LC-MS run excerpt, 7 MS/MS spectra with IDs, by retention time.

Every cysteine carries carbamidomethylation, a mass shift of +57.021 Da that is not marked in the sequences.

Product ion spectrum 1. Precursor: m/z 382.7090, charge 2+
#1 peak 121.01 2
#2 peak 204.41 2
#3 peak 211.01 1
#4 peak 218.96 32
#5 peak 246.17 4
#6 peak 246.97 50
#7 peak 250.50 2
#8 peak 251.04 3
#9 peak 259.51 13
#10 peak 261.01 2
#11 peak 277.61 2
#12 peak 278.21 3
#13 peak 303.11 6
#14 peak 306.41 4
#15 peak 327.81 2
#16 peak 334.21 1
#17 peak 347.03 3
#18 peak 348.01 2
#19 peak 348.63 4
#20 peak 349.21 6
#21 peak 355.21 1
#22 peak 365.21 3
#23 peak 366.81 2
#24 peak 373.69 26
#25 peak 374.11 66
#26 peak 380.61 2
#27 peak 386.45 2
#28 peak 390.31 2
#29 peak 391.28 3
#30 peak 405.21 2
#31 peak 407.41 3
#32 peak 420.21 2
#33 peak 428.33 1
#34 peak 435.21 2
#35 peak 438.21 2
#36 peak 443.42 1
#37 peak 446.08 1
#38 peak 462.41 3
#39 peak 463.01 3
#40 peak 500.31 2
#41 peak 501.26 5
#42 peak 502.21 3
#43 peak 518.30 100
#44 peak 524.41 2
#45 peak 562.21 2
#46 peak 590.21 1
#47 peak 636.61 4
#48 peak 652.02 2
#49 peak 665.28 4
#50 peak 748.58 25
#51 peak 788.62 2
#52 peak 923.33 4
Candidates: {"VFQSGAR": "high"}
Modifications: none; Backbone bonds with an ion: 5 of 6
Peak identities: y5 at 518.30, parent-H2O++ at 374.11, b2 at 246.97, a2 at 218.96, y5++ at 259.51, y3 at 303.11, y2 at 246.17, y6 at 665.28, b4 at 462.41, a3 at 347.03, y4 at 390.31

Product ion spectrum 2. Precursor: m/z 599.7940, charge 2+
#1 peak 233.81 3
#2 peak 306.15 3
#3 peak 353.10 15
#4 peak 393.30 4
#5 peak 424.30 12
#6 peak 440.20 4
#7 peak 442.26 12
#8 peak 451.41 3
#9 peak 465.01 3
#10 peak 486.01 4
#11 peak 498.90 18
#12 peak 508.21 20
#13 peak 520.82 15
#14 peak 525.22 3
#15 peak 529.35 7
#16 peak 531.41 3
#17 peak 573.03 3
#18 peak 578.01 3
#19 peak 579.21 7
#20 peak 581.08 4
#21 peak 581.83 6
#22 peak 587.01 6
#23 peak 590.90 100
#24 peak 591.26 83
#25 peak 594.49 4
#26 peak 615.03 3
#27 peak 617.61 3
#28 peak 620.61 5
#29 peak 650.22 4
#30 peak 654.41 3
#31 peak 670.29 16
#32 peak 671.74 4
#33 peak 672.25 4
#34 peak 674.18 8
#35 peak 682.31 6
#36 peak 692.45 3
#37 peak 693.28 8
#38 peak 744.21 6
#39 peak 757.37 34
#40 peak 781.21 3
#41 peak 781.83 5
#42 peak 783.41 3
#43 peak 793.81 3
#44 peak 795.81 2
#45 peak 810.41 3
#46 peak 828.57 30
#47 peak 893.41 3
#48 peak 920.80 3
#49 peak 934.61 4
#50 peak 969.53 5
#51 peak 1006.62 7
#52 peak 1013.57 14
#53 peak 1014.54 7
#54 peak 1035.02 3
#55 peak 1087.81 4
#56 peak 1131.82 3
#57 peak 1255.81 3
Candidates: {"IASVASYNSMR": "high"}
Modifications: none; Backbone bonds with an ion: 7 of 10
Peak identities: parent-H2O++ at 590.90, y6 at 757.37, y7 at 828.57, y9++ at 508.21, y9-H2O++ at 498.90, y5 at 670.29, b5 at 442.26, b5-H2O at 424.30, b6 at 529.35, b10-H2O at 1006.62, y3 at 393.30, y2 at 306.15, y7-H2O at 810.41, b9 at 893.41, b7 at 692.45

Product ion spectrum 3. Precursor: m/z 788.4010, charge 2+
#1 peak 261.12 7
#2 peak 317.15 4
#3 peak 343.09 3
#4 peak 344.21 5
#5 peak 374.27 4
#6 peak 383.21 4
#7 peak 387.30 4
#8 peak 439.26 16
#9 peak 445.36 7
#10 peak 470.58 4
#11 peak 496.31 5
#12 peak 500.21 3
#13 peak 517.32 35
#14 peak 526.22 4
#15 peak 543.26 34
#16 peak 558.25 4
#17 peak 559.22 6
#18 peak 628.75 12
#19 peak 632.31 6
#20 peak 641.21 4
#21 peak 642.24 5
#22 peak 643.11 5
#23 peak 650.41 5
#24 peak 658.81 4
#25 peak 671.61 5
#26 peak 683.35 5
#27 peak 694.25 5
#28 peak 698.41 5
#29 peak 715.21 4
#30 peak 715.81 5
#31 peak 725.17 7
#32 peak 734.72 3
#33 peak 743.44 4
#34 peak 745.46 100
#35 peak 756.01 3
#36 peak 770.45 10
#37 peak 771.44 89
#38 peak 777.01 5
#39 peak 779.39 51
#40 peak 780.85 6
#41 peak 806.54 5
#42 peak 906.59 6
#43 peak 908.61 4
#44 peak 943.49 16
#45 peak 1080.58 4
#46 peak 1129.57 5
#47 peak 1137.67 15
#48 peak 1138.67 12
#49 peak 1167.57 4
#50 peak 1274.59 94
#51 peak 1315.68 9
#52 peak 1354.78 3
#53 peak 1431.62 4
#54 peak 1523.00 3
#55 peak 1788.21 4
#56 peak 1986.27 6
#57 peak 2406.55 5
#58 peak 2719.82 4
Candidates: {"MGLHGSSTCSLALGGK": "high"}
Modifications: only the fixed ones; Backbone bonds with an ion: 8 of 15
Peak identities: y13 at 1274.59, b8 at 771.44, parent-H2O++ at 779.39, b4 at 439.26, y12 at 1137.67, y12 isotope at 1138.67, y13-H2O++ at 628.75, b13 at 1315.68, y5 at 445.36, y3 at 261.12, y9 at 906.59, a7 at 642.24, b5 at 496.31, a8 at 743.44, y4 at 374.27, y11 at 1080.58, b14-H2O at 1354.78

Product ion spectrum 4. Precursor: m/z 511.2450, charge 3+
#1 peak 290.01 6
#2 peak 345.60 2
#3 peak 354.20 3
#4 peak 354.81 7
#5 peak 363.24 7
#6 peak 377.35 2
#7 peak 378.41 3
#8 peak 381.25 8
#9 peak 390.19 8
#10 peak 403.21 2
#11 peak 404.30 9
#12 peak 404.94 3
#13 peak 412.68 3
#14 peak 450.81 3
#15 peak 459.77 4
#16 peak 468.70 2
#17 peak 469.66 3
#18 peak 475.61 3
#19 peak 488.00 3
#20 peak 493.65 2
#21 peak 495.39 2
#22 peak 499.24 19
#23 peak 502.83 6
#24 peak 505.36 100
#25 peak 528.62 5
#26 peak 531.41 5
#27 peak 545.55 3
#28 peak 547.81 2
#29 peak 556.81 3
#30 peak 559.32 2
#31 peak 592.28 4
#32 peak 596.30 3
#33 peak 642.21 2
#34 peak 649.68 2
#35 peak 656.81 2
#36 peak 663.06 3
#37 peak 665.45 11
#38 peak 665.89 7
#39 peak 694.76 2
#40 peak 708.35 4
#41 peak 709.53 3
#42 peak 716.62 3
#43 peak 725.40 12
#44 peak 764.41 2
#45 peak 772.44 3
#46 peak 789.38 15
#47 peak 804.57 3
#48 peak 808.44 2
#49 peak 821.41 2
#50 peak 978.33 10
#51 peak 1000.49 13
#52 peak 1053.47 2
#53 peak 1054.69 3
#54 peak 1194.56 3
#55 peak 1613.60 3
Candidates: {"DSFKETVETNFSK": "high"}
Modifications: none; Backbone bonds with an ion: 7 of 12
Peak identities: parent-H2O+++ at 505.36, b7-H2O at 789.38, y6 at 725.40, y11++ at 665.45, b7++ at 404.30, y3 at 381.25, b6 at 708.35, y5 at 596.30, y9 at 1054.69, y7++ at 412.68, b8++ at 468.70, y4 at 495.39

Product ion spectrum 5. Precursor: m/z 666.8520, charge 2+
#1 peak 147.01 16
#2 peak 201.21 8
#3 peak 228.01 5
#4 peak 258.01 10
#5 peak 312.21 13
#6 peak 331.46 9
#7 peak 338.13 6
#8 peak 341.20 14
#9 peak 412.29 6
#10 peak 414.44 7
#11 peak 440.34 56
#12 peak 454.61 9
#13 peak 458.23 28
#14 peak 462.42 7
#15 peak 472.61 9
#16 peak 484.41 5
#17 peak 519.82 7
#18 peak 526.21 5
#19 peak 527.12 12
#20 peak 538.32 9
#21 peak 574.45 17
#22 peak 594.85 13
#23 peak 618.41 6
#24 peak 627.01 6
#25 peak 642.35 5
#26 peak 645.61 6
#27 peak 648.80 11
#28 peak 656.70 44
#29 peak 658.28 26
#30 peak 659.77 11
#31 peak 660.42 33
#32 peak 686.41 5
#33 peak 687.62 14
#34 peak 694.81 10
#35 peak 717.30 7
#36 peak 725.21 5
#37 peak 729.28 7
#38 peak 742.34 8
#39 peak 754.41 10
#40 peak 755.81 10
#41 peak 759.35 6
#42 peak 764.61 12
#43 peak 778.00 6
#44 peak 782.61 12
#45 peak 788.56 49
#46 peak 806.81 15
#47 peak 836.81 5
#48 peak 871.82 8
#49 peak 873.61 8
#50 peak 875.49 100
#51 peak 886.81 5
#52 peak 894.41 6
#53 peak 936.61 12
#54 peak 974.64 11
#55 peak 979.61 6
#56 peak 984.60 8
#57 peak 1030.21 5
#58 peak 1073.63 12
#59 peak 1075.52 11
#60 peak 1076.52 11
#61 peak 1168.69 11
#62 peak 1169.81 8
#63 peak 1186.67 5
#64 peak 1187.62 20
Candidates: {"SGITVSDVNEALK": "high"}
Modifications: none; Backbone bonds with an ion: 10 of 12
Peak identities: y8 at 875.49, b5-H2O at 440.34, y7 at 788.56, b7 at 660.42, b5 at 458.23, y5 at 574.45, y1 at 147.01, b4-H2O at 341.20, y11++ at 594.85, b11 at 1073.63, y10 at 1075.52, b12-H2O at 1168.69, y9 at 974.64, b3 at 258.01, y10++ at 538.32, y3 or a4 at 331.46, b9 at 873.61, b12-H2O isotope at 1169.81, b10-H2O at 984.60, b8 at 759.35, b7-H2O at 642.35, b12 at 1186.67

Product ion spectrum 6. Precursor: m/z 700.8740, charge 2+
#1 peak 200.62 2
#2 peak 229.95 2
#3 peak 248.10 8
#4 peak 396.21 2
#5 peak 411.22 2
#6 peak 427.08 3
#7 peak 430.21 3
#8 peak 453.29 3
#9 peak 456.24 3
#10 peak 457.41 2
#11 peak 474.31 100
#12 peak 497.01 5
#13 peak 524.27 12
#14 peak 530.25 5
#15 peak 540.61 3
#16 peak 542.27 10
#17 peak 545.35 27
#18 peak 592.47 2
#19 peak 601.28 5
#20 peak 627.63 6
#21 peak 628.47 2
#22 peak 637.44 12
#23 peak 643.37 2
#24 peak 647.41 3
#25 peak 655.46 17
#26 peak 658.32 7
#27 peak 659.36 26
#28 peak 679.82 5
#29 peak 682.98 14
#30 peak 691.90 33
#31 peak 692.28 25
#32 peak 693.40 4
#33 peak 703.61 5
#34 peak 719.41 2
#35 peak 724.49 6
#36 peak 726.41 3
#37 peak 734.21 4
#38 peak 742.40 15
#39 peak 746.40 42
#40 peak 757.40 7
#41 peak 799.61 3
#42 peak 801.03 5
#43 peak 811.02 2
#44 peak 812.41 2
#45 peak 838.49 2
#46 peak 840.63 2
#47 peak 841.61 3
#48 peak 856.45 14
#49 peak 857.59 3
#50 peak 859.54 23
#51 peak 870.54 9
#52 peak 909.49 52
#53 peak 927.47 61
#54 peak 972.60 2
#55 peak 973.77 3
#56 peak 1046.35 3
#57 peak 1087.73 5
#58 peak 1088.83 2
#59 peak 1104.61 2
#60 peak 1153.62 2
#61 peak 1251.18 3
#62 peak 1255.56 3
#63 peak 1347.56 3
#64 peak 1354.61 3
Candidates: {"EAIDILSNAPETK": "high"}
Modifications: none; Backbone bonds with an ion: 8 of 12
Peak identities: y4 at 474.31, b9 at 927.47, b9-H2O at 909.49, y7 at 746.40, parent-H2O++ at 691.90, y5 at 545.35, y6 at 659.36, y8 at 859.54, b6 at 655.46, b7 at 742.40, b8 at 856.45, b5-H2O at 524.27, b6-H2O at 637.44, b5 at 542.27, y2 at 248.10, b7-H2O at 724.49, y10 at 1087.73, y4-H2O at 456.24, b8 isotope at 857.59, y8-H2O at 841.61, y8++ at 430.21, b4-H2O at 411.22, y9 at 972.60, b8-H2O at 838.49, b11 at 1153.62, y10 isotope at 1088.83

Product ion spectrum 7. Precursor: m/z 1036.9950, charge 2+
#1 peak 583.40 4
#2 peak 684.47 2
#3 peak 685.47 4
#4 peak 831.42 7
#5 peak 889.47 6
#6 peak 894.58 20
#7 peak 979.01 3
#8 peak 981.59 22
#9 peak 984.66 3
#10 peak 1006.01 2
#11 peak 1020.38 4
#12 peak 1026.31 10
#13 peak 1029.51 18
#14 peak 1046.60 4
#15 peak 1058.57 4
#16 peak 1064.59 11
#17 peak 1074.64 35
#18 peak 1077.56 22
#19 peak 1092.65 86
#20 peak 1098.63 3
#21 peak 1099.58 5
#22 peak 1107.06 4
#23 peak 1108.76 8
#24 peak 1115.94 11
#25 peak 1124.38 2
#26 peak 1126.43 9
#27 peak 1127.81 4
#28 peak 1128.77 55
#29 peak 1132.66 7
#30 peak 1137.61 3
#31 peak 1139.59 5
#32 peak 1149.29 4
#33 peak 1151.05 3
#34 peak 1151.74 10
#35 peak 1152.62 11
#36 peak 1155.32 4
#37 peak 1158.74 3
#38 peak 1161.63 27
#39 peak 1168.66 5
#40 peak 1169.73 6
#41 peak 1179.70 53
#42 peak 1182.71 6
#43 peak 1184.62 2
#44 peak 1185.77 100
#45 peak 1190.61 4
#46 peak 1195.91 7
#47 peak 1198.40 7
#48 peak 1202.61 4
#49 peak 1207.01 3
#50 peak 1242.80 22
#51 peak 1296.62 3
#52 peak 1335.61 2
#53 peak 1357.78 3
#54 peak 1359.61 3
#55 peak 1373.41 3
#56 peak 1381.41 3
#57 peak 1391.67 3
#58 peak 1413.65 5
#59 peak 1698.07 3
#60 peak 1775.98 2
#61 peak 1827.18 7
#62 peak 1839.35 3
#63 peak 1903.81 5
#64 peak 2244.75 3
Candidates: {"GDLIMMGIGGFSPLTGFMTK": "fairly high"}
Modifications: none; Backbone bonds with an ion: 7 of 19
Peak identities: y11 at 1185.77, b11 at 1092.65, y10 at 1128.77, b12 at 1179.70, b11-H2O at 1074.64, b12-H2O at 1161.63, y9 at 981.59, y12 at 1242.80, y8 at 894.58, a11 at 1064.59, a12 at 1151.74, b8 at 831.42, y11-NH3 at 1168.66, y5 at 583.40, y6 at 684.47

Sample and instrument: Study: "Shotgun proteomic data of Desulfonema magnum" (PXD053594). Source species: Desulfonema magnum str. Montpellier. Conditions of this sample: material: cells; medium: butyrate; extract: whole-cell lysate, in-solution tryptic digest (shotgun). Protease used: trypsin. Instrument for these spectra: Bruker Daltonics amaZon series. Fragment masses are of low resolution, good to about 0.5 m/z.